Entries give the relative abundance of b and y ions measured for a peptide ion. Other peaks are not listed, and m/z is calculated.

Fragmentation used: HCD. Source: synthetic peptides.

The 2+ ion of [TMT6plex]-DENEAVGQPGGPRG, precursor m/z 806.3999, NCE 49
1) {232.140, 3} y2
2) {329.193, 16} y3
3) {345.197, 100} b1
4) {386.215, 13} y4
5) {443.236, 5} y5
6) {474.240, 43} b2
7) {540.289, 30} y6
8) {588.283, 46} b3
9) {668.347, 4} y7
10) {717.325, 71} b4
11) {725.369, 9} y8
12) {788.362, 40} b5
13) {824.437, 4} y9
14) {887.431, 7} b6
15) {895.474, 7} y10
16) {944.452, 5} b7
17) {1024.517, 2} y11
18) {1072.511, 1} b8
19) {1138.560, 2} y12
20) {1267.603, 3} y13

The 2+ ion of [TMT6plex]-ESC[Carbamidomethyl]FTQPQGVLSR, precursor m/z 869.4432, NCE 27
1) {175.119, 37} y1
2) {262.151, 16} y2
3) {359.213, 86} b1
4) {375.235, 21} y3
5) {446.245, 26} b2
6) {474.303, 2} y4
7) {531.325, 16} y5
8) {606.275, 28} b3
9) {659.383, 2} y6
10) {753.344, 26} b4
11) {756.436, 91} y7
12) {854.392, 42} b5
13) {884.495, 23} y8
14) {982.450, 100} b6
15) {985.543, 23} y9
16) {1132.611, 12} y10
17) {1207.562, 9} b8
18) {1264.583, 7} b9
19) {1292.642, 9} y11
20) {1363.651, 12} b10
21) {1379.674, 26} y12
22) {1476.735, 5} b11
23) {1563.767, 5} b12

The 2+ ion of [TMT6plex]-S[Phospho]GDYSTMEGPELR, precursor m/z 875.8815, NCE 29
1) {175.119, 60} y1
2) {288.203, 81} y2
3) {397.169, 35} b1
4) {514.298, 10} y4
5) {569.217, 41} b3
6) {571.320, 100} y5
7) {700.362, 11} y6
8) {732.280, 12} b4
9) {932.451, 8} y8
10) {1019.483, 13} y9
11) {1182.546, 40} y10
12) {1237.465, 8} b9
13) {1354.594, 13} y12

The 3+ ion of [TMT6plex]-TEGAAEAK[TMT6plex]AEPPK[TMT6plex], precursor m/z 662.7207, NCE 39
1) {237.168, 2} y2++
2) {285.694, 4} y3++
3) {331.218, 13} b1
4) {376.276, 49} y1
5) {460.260, 17} b2
6) {473.328, 28} y2
7) {517.282, 6} b3
8) {564.363, 6} y6++
9) {570.381, 100} y3
10) {588.319, 11} b4
11) {599.882, 17} y7++
12) {608.851, 27} b8++
13) {644.369, 22} b9++
14) {659.356, 10} b5
15) {664.403, 5} y8++
16) {699.424, 8} y4
17) {699.922, 6} y9++
18) {708.890, 57} b10++
19) {735.440, 4} y10++
20) {757.417, 7} b11++
21) {763.951, 8} y11++
22) {770.461, 8} y5
23) {788.399, 15} b6
24) {828.472, 6} y12++
25) {859.436, 6} b7
26) {1216.694, 1} b8
27) {1287.731, 1} b9
28) {1416.773, 4} b10

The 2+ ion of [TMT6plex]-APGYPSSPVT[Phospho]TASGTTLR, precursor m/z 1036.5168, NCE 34
1) {175.119, 15} y1
2) {288.203, 4} y2
3) {301.207, 100} b1
4) {389.251, 4} y3
5) {398.260, 4} b2
6) {455.282, 14} b3
7) {490.298, 3} y4
8) {547.320, 4} y5
9) {618.345, 57} b4
10) {634.352, 8} y6
11) {705.389, 12} y7
12) {802.430, 8} b6
13) {806.437, 26} y8
14) {889.462, 23} b7
15) {1085.583, 34} b9
16) {1183.572, 4} y11

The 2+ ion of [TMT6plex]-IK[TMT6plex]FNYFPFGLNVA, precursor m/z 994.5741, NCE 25
1) {303.166, 2} y3
2) {343.254, 3} b1
3) {416.250, 1} y4
4) {473.272, 1} y5
5) {636.381, 27} b6++
6) {684.908, 5} b7++
7) {700.512, 3} b2
8) {717.393, 33} y7
9) {758.442, 25} b8++
10) {786.953, 33} b9++
11) {843.495, 57} b10++
12) {847.581, 1} b3
13) {864.461, 5} y8
14) {900.516, 100} b11++
15) {950.050, 96} b12++
16) {961.624, 4} b4
17) {1124.687, 7} b5
18) {1271.755, 29} b6
19) {1515.876, 2} b8
20) {1685.982, 2} b10

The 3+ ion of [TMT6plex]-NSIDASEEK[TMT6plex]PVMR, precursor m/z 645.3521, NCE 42
1) {175.119, 35} y1
2) {344.213, 42} b1
3) {405.228, 5} y3
4) {430.273, 100} y5++
5) {431.245, 44} b2
6) {494.794, 26} y6++
7) {502.281, 18} y4
8) {544.329, 25} b3
9) {602.831, 6} y8++
10) {638.350, 37} y9++
11) {659.356, 79} b4
12) {695.864, 7} y10++
13) {730.393, 29} b5
14) {752.406, 5} y11++
15) {795.922, 14} y12++
16) {817.425, 22} b6
17) {859.539, 21} y5
18) {946.468, 28} b7
19) {988.581, 4} y6
20) {1075.510, 21} b8
21) {1204.656, 6} y8
22) {1275.693, 6} y9
23) {1390.720, 7} y10

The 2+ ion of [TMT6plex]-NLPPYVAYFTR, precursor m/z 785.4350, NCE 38
1) {175.119, 14} y1
2) {276.167, 2} y2
3) {344.213, 100} b1
4) {423.235, 3} y3
5) {457.297, 47} b2
6) {554.350, 4} b3
7) {557.290, 3} y9++
8) {586.298, 3} y4
9) {657.336, 5} y5
10) {756.404, 4} y6
11) {814.466, 13} b5
12) {913.534, 5} b6
13) {919.467, 2} y7
14) {984.572, 6} b7
15) {1016.520, 12} y8
16) {1113.573, 44} y9
17) {1226.657, 7} y10

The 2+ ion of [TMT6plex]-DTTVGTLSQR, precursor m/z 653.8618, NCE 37
1) {175.119, 83} y1
2) {303.178, 10} y2
3) {345.197, 59} b1
4) {390.210, 9} y3
5) {446.245, 23} b2
6) {547.292, 51} b3
7) {604.341, 8} y5
8) {646.361, 48} b4
9) {661.363, 39} y6
10) {703.382, 57} b5
11) {760.431, 40} y7
12) {804.430, 83} b6
13) {861.479, 33} y8
14) {917.514, 27} b7
15) {962.527, 100} y9
16) {1004.546, 20} b8
17) {1132.605, 31} b9

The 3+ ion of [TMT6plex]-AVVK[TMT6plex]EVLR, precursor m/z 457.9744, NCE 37
1) {175.119, 67} y1
2) {288.203, 11} y2
3) {301.207, 12} b1
4) {387.271, 15} y3
5) {400.276, 16} b2
6) {428.805, 27} b4++
7) {437.290, 3} y5++
8) {486.824, 6} y6++
9) {493.326, 100} b5++
10) {499.344, 7} b3
11) {516.314, 3} y4
12) {536.358, 14} y7++
13) {542.860, 60} b6++
14) {599.402, 32} b7++
15) {873.572, 2} y5
16) {972.640, 1} y6